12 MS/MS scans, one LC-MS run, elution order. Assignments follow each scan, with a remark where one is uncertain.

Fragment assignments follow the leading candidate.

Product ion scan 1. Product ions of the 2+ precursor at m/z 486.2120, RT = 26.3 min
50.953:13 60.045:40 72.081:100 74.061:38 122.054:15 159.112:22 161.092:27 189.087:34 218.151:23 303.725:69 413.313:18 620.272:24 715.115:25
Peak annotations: 60.045 (imm S); 72.081 (imm V); 74.061 (a1); 161.092 (a2); 189.087 (b2); 218.151 (y2); 620.272 (y6-CH4SO)
ID: TSVGM(ox)M(ox)DAK
Estimated confidence: probable, 90%
Modifications: oxidation on M5 and oxidation on M6; Formula: C37H66N10O16S2; Precursor error: -0.5 ppm; Explained intensity: 64%; Backbone bonds with an ion: 2 of 8; Source protein: Elongation factor Ts (tsf, A0A3F3GZQ5)

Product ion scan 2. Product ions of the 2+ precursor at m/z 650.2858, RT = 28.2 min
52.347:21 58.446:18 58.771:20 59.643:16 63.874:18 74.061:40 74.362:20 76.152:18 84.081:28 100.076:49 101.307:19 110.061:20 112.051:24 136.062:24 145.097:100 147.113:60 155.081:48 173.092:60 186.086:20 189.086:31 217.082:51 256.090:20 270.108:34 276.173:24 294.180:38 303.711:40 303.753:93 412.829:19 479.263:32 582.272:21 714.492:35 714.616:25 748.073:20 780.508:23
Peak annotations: 74.061 (imm T); 84.081 (imm K-NH3); 145.097 (a2); 147.113 (y1); 155.081 (b2-H2O); 173.092 (b2); 270.108 (b3-H2O); 276.173 (y2-H2O); 294.180 (y2); 479.263 (y4)
ID: ATDTGM(ox)NNGQFK
Estimated confidence: probable, 90%
Modifications: oxidation on M6; Formula: C52H82N16O21S; Precursor error: +0.7 ppm; Explained intensity: 41%; Backbone bonds with an ion: 4 of 11

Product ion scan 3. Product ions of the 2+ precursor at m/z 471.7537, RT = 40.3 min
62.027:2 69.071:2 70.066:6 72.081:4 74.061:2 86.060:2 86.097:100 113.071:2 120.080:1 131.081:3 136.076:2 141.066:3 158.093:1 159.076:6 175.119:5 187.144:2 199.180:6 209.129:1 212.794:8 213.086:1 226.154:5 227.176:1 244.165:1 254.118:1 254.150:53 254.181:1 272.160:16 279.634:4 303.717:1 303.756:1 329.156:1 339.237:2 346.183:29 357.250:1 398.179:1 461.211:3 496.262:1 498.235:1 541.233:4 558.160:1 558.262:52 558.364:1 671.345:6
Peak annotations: 70.066 (imm P); 74.061 (imm T); 86.097 (imm L/I); 131.081 (a2); 141.066 (b2-H2O); 158.093 (y1-NH3); 159.076 (b2); 175.119 (y1); 199.180 (int(IL-CO)); 213.086 (int(PD)); 227.176 (int(IL)); 244.165 (a3); 254.150 (b3-H2O); 272.160 (b3); 279.634 (y5^2); 329.156 (y3-NH3); 346.183 (y3); 461.211 (y4); 541.233 (y5-NH3); 558.262 (y5); 671.345 (y6)
ID: GTILPDGNR
Estimated confidence: secure, 99%
Modifications: none; Formula: C39H67N13O14; Precursor error: -0.2 ppm; Explained intensity: 87%; Backbone bonds with an ion: 6 of 8; Source protein: Phosphoketolase (FTRO_0080320, A0A3F3H105)

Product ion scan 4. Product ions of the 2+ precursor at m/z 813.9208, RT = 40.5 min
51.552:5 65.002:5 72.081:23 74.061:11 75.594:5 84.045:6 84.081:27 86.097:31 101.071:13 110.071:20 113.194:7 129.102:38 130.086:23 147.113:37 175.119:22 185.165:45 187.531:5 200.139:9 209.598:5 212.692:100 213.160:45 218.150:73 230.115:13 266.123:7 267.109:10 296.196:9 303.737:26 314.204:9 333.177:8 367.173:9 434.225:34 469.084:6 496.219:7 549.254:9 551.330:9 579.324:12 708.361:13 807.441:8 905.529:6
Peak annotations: 72.081 (imm V); 74.061 (imm T); 84.045 (imm E-H2O); 84.081 (imm K-NH3); 86.097 (imm L/I); 101.071 (imm Q); 110.071 (imm H); 129.102 (y1-H2O); 130.086 (y1-NH3); 147.113 (y1); 185.165 (a2); 200.139 (y2-H2O); 213.160 (b2); 218.150 (y2); 230.115 (int(TQ)); 266.123 (int(QH)); 267.109 (int(HE)); 296.196 (b3-H2O); 314.204 (b3); 333.177 (y3); 367.173 (int(TQH)); 434.225 (y4); 496.219 (int(TQHE)); 549.254 (y5); 551.330 (a5); 579.324 (b5); 708.361 (b6); 807.441 (b7)
ID: VLTQHEVTGIDTDAK
Estimated confidence: secure, 99%
Modifications: none; Formula: C69H115N19O26; Precursor error: +0.6 ppm; Explained intensity: 74%; Backbone bonds with an ion: 10 of 14

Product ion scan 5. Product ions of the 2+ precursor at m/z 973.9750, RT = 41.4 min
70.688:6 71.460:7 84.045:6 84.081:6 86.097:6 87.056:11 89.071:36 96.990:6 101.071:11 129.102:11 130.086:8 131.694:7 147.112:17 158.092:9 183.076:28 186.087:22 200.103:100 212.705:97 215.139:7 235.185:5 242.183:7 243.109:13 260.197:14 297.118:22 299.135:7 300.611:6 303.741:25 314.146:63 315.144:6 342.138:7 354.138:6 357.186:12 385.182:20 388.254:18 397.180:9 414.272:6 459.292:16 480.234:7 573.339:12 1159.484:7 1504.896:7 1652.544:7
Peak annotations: 84.045 (imm Q-NH3); 84.081 (imm K-NH3); 86.097 (imm L/I); 87.056 (imm N); 101.071 (imm Q); 129.102 (y1-H2O); 130.086 (y1-NH3); 147.112 (y1); 158.092 (int(NA-CO)); 183.076 (b2-NH3); 186.087 (int(NA)); 200.103 (b2); 215.139 (int(TL)); 243.109 (int(QN)); 260.197 (y2); 297.118 (b3-NH3); 314.146 (b3); 357.186 (a4); 385.182 (b4); 388.254 (y3); 459.292 (y4); 573.339 (y5)
ID: AQNAGTDTLNTDTANAQLK
Estimated confidence: probable, 90%
Modifications: none; Formula: C78H131N25O33; Precursor error: +0.7 ppm; Explained intensity: 61%; Backbone bonds with an ion: 8 of 18; Source protein: Exopolysaccharide export protein/domain GumC/Wzc1 (GumC) (R53137_KAKDMLNK_00104, A0ABN9YNG7)

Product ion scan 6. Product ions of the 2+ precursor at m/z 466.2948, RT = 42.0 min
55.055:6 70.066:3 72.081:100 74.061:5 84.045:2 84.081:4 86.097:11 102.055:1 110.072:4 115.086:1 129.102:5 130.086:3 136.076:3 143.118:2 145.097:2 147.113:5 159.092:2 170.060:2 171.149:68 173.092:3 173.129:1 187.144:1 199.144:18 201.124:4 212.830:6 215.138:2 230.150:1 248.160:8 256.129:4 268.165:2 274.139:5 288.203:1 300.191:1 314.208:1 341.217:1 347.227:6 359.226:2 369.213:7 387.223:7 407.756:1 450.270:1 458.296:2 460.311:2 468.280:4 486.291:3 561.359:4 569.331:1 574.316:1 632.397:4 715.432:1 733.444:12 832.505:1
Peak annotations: 72.081 (imm V); 74.061 (imm T); 84.081 (imm K-NH3); 86.097 (imm L/I); 129.102 (y1-H2O); 130.086 (y1-NH3); 145.097 (int(TA-CO)); 147.113 (y1); 171.149 (a2); 173.092 (int(TA)); 173.129 (int(VT-CO)); 187.144 (int(TL-CO)); 199.144 (b2); 201.124 (int(VT)); 215.138 (int(TL)); 230.150 (y2-H2O); 248.160 (y2); 256.129 (int(TAT-H2O)); 274.139 (int(TAT)); 300.191 (b3); 314.208 (int(TLV)); 347.227 (y3); 387.223 (int(TATL)); 407.756 (y8-H2O^2); 460.311 (y4); 561.359 (y5); 632.397 (y6); 715.432 (y7-H2O); 733.444 (y7); 832.505 (y8)
ID: VVTATLVTK
Estimated confidence: secure, 99%
Modifications: none; Formula: C42H78N10O13; Precursor error: +0.1 ppm; Explained intensity: 83%; Backbone bonds with an ion: 8 of 8; Source protein: DNA topoisomerase 4 subunit A (parC, A0ABN9YJ13)

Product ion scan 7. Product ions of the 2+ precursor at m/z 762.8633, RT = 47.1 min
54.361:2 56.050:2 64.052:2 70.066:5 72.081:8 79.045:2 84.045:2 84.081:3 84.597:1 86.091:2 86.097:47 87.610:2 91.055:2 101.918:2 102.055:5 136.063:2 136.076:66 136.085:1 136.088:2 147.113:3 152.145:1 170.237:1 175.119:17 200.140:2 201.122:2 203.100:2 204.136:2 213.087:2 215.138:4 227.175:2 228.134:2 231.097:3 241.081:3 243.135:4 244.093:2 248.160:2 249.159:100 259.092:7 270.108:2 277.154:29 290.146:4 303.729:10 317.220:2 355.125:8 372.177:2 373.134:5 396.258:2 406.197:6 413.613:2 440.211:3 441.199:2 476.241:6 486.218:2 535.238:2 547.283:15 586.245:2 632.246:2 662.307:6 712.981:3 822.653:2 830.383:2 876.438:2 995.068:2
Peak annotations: 72.081 (imm V); 84.045 (imm E-H2O); 86.097 (imm L/I); 102.055 (imm E); 136.076 (imm Y); 175.119 (y1); 200.140 (int(NL-CO)); 215.138 (int(LT)); 228.134 (int(NL)); 231.097 (int(EE-CO)); 241.081 (int(EE-H2O)); 243.135 (int(IE)); 244.093 (int(EN)); 249.159 (a2); 259.092 (int(EE)); 277.154 (b2); 290.146 (y2); 355.125 (int(EEN-H2O)); 372.177 (int(IEE)); 373.134 (int(EEN)); 406.197 (b3); 476.241 (y4); 486.218 (int(IEEN)); 535.238 (b4); 547.283 (y5); 662.307 (y6); 876.438 (y8)
ID: YIEENLTDASVDR
Estimated confidence: secure, 99%
Modifications: none; Formula: C64H101N17O26; Precursor error: +1.1 ppm; Explained intensity: 82%; Backbone bonds with an ion: 9 of 12; Source protein: Small ribosomal subunit protein uS3 (rpsC, A0A3F3H220)

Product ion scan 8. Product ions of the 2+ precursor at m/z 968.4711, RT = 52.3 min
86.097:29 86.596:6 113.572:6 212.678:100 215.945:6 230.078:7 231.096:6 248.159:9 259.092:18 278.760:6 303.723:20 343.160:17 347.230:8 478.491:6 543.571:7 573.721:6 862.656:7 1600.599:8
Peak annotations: 86.097 (imm L/I); 231.096 (a2); 248.159 (y2); 259.092 (b2); 343.160 (int(LND)); 347.230 (y3)
ID: EELNDLANTSNLGAM(ox)VTK
Estimated confidence: uncertain, 60%

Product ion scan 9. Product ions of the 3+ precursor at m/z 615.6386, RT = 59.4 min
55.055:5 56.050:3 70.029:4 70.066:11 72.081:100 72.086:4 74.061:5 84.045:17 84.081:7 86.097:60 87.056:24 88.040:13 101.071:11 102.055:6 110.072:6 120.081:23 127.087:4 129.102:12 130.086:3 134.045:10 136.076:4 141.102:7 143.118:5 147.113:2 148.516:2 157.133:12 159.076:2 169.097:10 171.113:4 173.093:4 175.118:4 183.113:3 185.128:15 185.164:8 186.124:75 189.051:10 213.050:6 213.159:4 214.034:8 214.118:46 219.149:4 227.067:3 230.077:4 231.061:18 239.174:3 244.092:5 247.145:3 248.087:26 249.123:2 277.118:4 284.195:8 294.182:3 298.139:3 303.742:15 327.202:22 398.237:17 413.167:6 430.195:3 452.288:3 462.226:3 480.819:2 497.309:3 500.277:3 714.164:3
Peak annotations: 70.066 (imm P); 72.081 (imm V); 84.045 (imm E-H2O); 84.081 (imm K-NH3); 86.097 (imm L/I); 87.056 (a1); 88.040 (imm D); 101.071 (imm Q); 102.055 (imm E); 120.081 (imm F); 134.045 (y1); 141.102 (int(PA-CO)); 143.118 (int(AV-CO)); 157.133 (int(LA-CO)); 169.097 (int(PA)); 171.113 (int(AV)); 185.128 (int(LA)); 185.164 (int(VL-CO)); 186.124 (a2); 213.159 (int(VL)); 214.118 (b2); 219.149 (int(VF-CO)); 230.077 (y2-H2O); 231.061 (y2-NH3); 244.092 (int(DQ)); 247.145 (int(VF)); 248.087 (y2); 249.123 (int(FE-CO)); 277.118 (int(FE)); 284.195 (int(VLA)); 298.139 (int(PAE)); 327.202 (b3); 398.237 (b4); 413.167 (int(PAED)); 497.309 (b5)
ID: NVLAVFEGKPAEDQVND
Estimated confidence: probable, 90%
Modifications: none; Formula: C80H125N21O29; Precursor error: -0.7 ppm; Explained intensity: 82%; Backbone bonds with an ion: 6 of 16; Source protein: S-adenosyl-L-homocysteine hydrolase NAD binding domain-containing protein (FTRO_0060500, A0A3F3H1Z2)

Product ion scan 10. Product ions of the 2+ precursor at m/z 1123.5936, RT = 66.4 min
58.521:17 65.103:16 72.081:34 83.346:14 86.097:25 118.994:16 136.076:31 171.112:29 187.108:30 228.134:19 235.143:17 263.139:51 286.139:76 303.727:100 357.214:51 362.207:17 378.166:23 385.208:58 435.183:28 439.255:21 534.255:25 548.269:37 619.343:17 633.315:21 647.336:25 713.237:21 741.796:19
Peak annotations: 72.081 (imm V); 86.097 (imm L/I); 136.076 (imm Y); 171.112 (b2); 286.139 (b3); 357.214 (a4); 362.207 (int(VYV)); 378.166 (int(DVY)); 385.208 (b4); 548.269 (b5); 619.343 (a6); 647.336 (b6)
ID: GIDVYVVQPISEPVNDNFIK
Estimated confidence: probable, 90%
Modifications: none; Formula: C103H160N24O32; Precursor error: +4.3 ppm; Explained intensity: 51%; Backbone bonds with an ion: 5 of 19

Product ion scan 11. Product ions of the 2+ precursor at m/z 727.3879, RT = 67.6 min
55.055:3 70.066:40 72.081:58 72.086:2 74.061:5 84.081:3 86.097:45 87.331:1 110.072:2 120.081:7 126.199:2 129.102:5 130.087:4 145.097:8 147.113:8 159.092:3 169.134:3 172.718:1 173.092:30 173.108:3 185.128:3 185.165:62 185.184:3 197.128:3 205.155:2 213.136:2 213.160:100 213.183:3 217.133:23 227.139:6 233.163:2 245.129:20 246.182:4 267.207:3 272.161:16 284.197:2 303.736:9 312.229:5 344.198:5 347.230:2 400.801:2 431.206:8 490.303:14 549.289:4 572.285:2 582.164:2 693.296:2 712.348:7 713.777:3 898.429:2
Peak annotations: 70.066 (imm P); 72.081 (imm V); 74.061 (imm T); 84.081 (imm K-NH3); 86.097 (imm L/I); 120.081 (imm F); 129.102 (y1-H2O); 130.087 (y1-NH3); 147.113 (y1); 159.092 (imm W); 169.134 (int(VP-CO)); 185.165 (a2); 197.128 (int(VP)); 213.160 (b2); 217.133 (int(PF-CO)); 245.129 (int(PF)); 246.182 (y2); 312.229 (b3); 344.198 (int(VPF)); 347.230 (y3); 431.206 (int(PFW)); 549.289 (y5); 712.348 (y6); 898.429 (y7)
ID: VIVPFWYSDTVK
Estimated confidence: secure, 99%
Modifications: none; Formula: C72H104N14O18; Precursor error: -2.8 ppm; Explained intensity: 77%; Backbone bonds with an ion: 8 of 11

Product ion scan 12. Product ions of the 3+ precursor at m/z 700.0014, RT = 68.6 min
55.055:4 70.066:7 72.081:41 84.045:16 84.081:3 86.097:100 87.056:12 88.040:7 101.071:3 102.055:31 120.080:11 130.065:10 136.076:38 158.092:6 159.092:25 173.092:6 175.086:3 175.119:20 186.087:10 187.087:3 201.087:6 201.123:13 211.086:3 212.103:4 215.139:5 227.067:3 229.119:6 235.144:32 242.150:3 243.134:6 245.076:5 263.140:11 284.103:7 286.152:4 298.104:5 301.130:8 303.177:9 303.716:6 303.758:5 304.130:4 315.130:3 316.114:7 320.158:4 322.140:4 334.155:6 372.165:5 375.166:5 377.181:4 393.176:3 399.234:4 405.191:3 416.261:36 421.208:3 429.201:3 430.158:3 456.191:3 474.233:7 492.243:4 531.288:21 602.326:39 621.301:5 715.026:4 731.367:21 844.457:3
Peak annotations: 72.081 (imm V); 84.045 (imm E-H2O); 86.097 (imm L/I); 87.056 (imm N); 88.040 (imm D); 101.071 (imm Q); 102.055 (imm E); 120.080 (imm F); 136.076 (imm Y); 158.092 (y1-NH3); 159.092 (imm W); 173.092 (int(TA)); 175.119 (y1); 186.087 (int(NA)); 201.087 (int(AE)); 201.123 (int(DL-CO)); 215.139 (int(LE-CO)); 227.067 (int(ED-H2O)); 229.119 (int(DL)); 235.144 (a2); 242.150 (int(LQ)); 243.134 (int(LE)); 245.076 (int(ED)); 263.140 (b2); 286.152 (y2-NH3); 298.104 (int(AED-H2O)); 301.130 (int(WN)); 303.177 (y2); 304.130 (int(YGT-H2O)); 315.130 (int(NAE)); 316.114 (int(AED)); 320.158 (b3); 322.140 (int(YGT)); 334.155 (int(FW)); 372.165 (int(WNA)); 377.181 (int(GTAF)); 393.176 (int(YGTA)); 399.234 (y3-NH3); 405.191 (int(AFW)); 416.261 (y3); 421.208 (b4); 429.201 (int(AEDL)); 430.158 (int(NAED)); 474.233 (b5-H2O); 492.243 (b5); 531.288 (y4); 602.326 (y5); 621.301 (b6-H2O); 731.367 (y6); 844.457 (y7)
ID: VYGTAFWNAEDLEADLQR
Estimated confidence: secure, 99%
Modifications: none; Formula: C94H136N24O31; Precursor error: +1.0 ppm; Explained intensity: 90%; Backbone bonds with an ion: 11 of 17; Source protein: Threonine--tRNA ligase (thrS, A0A3F3GWV5)

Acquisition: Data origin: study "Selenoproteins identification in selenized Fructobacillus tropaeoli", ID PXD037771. This sample is of Fructobacillus tropaeoli origin. Cell-free extract separated by SEC (Superdex 200) with ICP-MS detection of Se; main peak collected, reduced (DTT), alkylated (iodoacetamide), trypsin digested on filter; nanoLC C18 90 min gradient, Q Exactive HF MS/MS. Experimental condition: strain: CRL 2034; material: cell-free extract; medium: MRSf; time: 24 h growth; extract: size-exclusion chromatography selenium peak fraction, trypsin digest. Proteolysis was carried out with trypsin. Instrument and fragmentation method: Q Exactive HF, HCD.